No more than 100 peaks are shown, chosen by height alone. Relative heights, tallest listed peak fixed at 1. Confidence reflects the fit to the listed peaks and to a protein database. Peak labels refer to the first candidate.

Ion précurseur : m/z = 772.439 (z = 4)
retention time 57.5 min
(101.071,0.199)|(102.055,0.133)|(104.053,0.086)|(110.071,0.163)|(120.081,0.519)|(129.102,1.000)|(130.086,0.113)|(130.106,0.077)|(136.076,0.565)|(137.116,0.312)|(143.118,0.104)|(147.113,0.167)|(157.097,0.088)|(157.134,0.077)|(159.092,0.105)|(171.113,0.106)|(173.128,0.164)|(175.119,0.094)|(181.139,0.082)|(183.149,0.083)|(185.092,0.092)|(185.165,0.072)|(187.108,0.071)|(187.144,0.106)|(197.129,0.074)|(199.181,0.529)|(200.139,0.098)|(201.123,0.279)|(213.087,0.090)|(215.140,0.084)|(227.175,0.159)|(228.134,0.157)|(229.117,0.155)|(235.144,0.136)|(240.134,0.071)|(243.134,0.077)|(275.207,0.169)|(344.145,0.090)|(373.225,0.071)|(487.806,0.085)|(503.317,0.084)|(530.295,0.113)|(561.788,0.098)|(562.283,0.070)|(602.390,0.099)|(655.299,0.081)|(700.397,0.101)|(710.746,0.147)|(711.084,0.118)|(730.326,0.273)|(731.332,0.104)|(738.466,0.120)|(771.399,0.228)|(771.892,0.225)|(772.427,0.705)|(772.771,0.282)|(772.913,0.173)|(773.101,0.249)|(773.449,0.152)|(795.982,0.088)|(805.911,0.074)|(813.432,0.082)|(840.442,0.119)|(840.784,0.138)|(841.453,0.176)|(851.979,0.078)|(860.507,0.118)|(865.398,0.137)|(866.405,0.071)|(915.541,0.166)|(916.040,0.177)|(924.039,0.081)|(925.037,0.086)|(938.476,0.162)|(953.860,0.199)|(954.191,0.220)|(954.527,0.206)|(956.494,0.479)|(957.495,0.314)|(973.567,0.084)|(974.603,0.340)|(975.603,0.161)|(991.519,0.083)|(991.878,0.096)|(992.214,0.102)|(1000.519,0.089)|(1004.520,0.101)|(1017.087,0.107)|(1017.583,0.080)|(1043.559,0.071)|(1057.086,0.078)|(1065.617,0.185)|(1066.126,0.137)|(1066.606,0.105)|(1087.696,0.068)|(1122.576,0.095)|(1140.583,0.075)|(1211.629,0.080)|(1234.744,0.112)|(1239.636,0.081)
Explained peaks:
101.071: immonium Q
102.055: immonium E
120.081: immonium F
129.102: y(1)-H2O
130.086: y(1)-NH3
130.106: y(1)-H2O M+1
143.118: int IG-CO
147.113: y(1)
157.097: int PS-CO
159.092: immonium W
171.113: int IG
185.092: int PS
187.108: int SV
199.181: a(2)
200.139: int VQ-CO
201.123: int DI-CO
213.087: int DP
227.175: b(2)
228.134: int VQ
229.117: int DI
275.207: y(2)
373.225: int PFK
487.806: y(8)²⁺
503.317: y(4)
561.788: b(10)-H2O²⁺
602.390: y(5)
655.299: int PSVQQD
700.397: int PFKVVE
710.746: y(18)³⁺
711.084: y(18)³⁺ M+1
738.466: y(12)²⁺
795.982: y(13)²⁺
805.911: b(14)²⁺
841.453: b(7)
860.507: y(7)-NH3
915.541: y(15)-NH3²⁺
916.040: y(15)-NH3²⁺ M+1
924.039: y(15)²⁺
938.476: b(8)-H2O
953.860: y(24)³⁺
954.191: y(24)³⁺ M+1
954.527: y(24)³⁺ M+2
956.494: b(8)
957.495: b(8) M+1
973.567: y(16)²⁺
974.603: y(8)
975.603: y(8) M+1
991.519: b(17)-NH3²⁺
1017.087: y(17)²⁺
1017.583: y(17)²⁺ M+1
1057.086: y(18)-NH3²⁺
1065.617: y(18)²⁺
1066.126: y(18)²⁺ M+1
1087.696: y(9)
1122.576: b(10)-H2O
1140.583: b(10)
1234.744: y(10)
1239.636: b(11)
Shortlist:
#1 LIGRTWNDPSVQQDIKFLPFKVVEKK at M+1 0.90
PTMs: none | Formula: C144H229N37O38 | Protein match: Endoplasmic reticulum chaperone BiP (HSPA5, P11021) | Neutral mass: 3085.727 Da (M+1 peak) | Stretches of unproven order: G3-N7, I15-K16, P19-K21, V23-E24

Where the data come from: Organism: Homo sapiens. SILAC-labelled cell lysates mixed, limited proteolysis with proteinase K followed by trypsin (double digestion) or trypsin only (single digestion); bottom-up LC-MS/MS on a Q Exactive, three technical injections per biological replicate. The protein sample was treated with trypsin for digestion. Fragmented by HCD.